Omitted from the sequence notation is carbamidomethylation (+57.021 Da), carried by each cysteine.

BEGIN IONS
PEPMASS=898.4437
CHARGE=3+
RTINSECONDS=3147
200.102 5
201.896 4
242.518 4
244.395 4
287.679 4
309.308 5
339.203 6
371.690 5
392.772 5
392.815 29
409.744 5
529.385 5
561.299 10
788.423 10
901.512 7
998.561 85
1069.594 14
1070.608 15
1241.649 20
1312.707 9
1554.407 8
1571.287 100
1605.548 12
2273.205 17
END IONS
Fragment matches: 561.30 y5 | 788.42 y7 | 901.51 y8 | 998.56 y9 | 1069.59 y10 | 1241.65 y12 | 200.10 b2 | 339.20 internal PIQ
ID: AQQPAHFTVDASQAGDAPIQVATVDR (good)
Chemical formula: C115H181N35O40; Monoisotopic mass: 2692.3205 Da; Matched intensity: 40%; Backbone bonds with an ion: 7 of 25; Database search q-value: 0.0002; Precursor neutral mass: 2692.309 Da

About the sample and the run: The sample was sourced from Schistosoma mansoni. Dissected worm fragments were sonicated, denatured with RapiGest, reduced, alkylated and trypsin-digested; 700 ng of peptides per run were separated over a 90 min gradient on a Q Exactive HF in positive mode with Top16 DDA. Recorded for this sample: material: esophageal fragment of adult worm; time: adult, 45 days after mouse infection. Digestion: trypsin. Tandem mass spectra were obtained on Q Exactive HF.